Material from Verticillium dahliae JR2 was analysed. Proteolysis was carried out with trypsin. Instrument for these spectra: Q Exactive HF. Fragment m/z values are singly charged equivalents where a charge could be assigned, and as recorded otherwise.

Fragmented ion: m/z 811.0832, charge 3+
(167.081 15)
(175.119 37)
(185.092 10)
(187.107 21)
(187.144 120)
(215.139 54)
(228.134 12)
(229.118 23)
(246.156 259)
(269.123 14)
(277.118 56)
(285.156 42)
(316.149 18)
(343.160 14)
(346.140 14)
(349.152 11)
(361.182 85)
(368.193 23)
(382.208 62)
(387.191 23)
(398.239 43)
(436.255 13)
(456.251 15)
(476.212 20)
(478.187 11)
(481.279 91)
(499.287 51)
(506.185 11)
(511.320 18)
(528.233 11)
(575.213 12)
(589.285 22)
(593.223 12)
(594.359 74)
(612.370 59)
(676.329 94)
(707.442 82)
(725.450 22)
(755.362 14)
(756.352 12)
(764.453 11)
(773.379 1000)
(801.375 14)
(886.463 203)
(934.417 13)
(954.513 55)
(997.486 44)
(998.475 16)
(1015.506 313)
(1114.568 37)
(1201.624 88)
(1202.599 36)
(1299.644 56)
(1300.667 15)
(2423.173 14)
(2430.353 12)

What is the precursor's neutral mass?
First m/z − 1.00728, then × 3: 2430.228 Da.

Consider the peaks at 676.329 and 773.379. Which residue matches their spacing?
Delta = 97.050; match: proline (P) (residue mass 97.053).

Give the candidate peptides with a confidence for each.
TIGGAVLLGGDFESVELPSLDDAR
How sure: high

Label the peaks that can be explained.
* 167.08 = internal PS-H2O
* 175.12 = y1
* 185.09 = internal PS
* 187.11 = internal SV
* 187.14 = a2
* 215.14 = b2
* 228.13 = internal IGG
* 229.12 = internal VE
* 246.16 = y2
* 277.12 = internal FE
* 285.16 = internal GGAV
* 316.15 = internal ESV
* 343.16 = internal LGGD
* 361.18 = y3
* 382.21 = b5-H2O
* 387.19 = y7++
* 476.21 = y4
* 481.28 = b6-H2O
* 499.29 = b6
* 528.23 = internal PSLDD
* 589.29 = y5
* 594.36 = b7-H2O
* 612.37 = b7
* 676.33 = y6
* 707.44 = b8-H2O
* 725.45 = b8
* 755.36 = y7-H2O
* 756.35 = y7-NH3
* 773.38 = y7
* 886.46 = y8
* 954.51 = b11
* 997.49 = y9-H2O
* 998.48 = y9-NH3
* 1015.51 = y9
* 1114.57 = y10
* 1299.64 = b14-H2O

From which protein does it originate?
Uncharacterized protein (VDGE_00223, A0A444RWV9), residues 291 to 314 (shared; other genes: 1).